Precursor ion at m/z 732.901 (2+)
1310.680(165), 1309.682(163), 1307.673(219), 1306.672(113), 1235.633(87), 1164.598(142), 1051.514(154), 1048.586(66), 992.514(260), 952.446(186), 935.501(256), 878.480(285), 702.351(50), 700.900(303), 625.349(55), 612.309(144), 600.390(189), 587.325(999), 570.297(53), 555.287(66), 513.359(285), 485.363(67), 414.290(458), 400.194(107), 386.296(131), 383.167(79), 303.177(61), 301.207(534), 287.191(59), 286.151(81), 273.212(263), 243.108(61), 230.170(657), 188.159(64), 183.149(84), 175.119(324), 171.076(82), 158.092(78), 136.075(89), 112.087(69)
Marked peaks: y1 +R 175.119; y2 +Q 303.177; y5 +GLN 587.325; y6 +D 702.351; y8 +SY 952.446; y9 +V 1051.514; y10 +L 1164.598; b1 +(tmt)-A 301.207; b2 +L 414.290; b3 +V 513.359; b4 +S 600.390; b6 +YD 878.480; b7 +G 935.501; b8 +L 1048.586; y1-NH3 158.092; y2-NH3 286.151; y3-NH3 400.194; y5-NH3 570.297; a1 273.212; a2 386.296; a3 485.363; int NQ 243.108; imm R-NH3 112.087; imm Y 136.075; cleaved tag 230.170
Matches:
* (tmt)-ALVSYDGLNQR [99%]
Modified residues: a TMT 6/10/11-plex tag on the N-terminus
Molecular formula: C61[13C]4H106N17[15N]O20
Bond coverage: 10 of 10
Protein match: Mammalian ependymin-related protein 1 (Epdr1, Q99M71)
Neutral mass: 1463.787 Da
Order not fixed by the main ion series: none

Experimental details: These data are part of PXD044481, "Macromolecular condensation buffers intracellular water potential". The sample was prepared from Mus musculus. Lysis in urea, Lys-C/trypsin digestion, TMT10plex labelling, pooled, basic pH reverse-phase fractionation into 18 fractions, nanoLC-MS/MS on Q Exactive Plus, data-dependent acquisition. Sample details: material: primary lung fibroblasts; tmt channels: control, hypoosmotic, hyperosmotic, low temperature, high temperature (duplicates) mixed in one run. The digesting enzyme was trypsin. Note that fragmentation was by HCD.